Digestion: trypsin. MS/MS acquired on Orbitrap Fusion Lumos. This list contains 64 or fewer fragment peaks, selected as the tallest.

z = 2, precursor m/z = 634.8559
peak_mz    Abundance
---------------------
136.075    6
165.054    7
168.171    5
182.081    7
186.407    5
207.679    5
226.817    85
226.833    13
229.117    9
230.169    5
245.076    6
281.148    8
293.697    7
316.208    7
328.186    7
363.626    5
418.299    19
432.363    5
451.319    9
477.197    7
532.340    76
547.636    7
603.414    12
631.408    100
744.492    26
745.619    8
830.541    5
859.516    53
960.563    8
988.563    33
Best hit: (tmtpro)-INVLDEVY
Confidence in the match: very strong
Molecular formula: C52[13C]7H94N10[15N]2O18
Monoisotopic mass: 1267.6985 Da
Intensity explained: 67%
Cleavages seen: 7 of 7
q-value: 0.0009
Order not fixed by the main ion series: none
Matched peaks: 136.075 imm. Y, 182.081 y_1, 229.117 int. LD, 245.076 int. DE, 281.148 y_2, 328.186 int. VLD, 418.299 b_1, 532.340 b_2, 603.414 a_3, 631.408 b_3, 744.492 b_4, 859.516 b_5, 960.563 a_6, 988.563 b_6